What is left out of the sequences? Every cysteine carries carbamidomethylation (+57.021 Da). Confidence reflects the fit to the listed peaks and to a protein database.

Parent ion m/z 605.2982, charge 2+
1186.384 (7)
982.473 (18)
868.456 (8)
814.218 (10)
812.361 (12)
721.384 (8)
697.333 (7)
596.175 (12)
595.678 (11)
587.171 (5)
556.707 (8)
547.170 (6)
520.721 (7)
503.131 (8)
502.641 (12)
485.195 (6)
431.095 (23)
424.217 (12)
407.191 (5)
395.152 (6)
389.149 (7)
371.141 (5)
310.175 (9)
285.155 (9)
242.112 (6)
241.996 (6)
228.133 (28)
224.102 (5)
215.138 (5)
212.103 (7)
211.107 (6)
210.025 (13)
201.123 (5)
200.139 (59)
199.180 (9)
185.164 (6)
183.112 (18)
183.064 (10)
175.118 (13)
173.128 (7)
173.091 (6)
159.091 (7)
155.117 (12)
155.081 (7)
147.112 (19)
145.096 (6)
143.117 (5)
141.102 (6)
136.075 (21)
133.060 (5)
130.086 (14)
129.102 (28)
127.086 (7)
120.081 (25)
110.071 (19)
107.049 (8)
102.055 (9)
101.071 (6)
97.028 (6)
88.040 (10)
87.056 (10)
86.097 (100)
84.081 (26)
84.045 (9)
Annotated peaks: {"y1": 147.112, "y2": 310.175, "y3": 424.217, "y5": 697.333, "y6": 812.361, "b2": 228.133, "b3": 285.155, "y1-18": 129.102, "y1-17": 130.086, "y3-17": 407.191, "b2-17": 211.107, "a1": 87.056, "a2": 200.139, "internal-IDC": 389.149, "immonium K-17": 84.081, "immonium L/I": 86.097, "immonium D": 88.040, "immonium Y": 136.075}
Peptide: NLGIDCLNYK (confident)
PTMs: only the fixed ones; Elemental formula: C52H84N14O17S; Intensity explained: 48%; Backbone bonds with an ion: 7 of 9; Protein: T-complex protein 1 subunit epsilon (PF3D7_0320300, O97282); Taxon: Plasmodium falciparum; Observed mass: 1208.582 Da; Order not fixed by the main ion series: N1-L2, C6-L7

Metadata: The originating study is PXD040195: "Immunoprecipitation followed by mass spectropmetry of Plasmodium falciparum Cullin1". Organism of origin: Plasmodium falciparum 3D7. Recorded for this sample: material: parasite lysate (asexual erythrocytic stages); genotype: PfCullin-1 GFP knock-in; treatment: GFP-Trap immunoprecipitation; time: asynchronous culture; medium: RPMI 1640-albumax with human erythrocytes; extract: GFP-Trap eluate, in-gel tryptic digest. Cleavage enzyme: trypsin. Instrument = Q Exactive HF; fragmentation = HCD.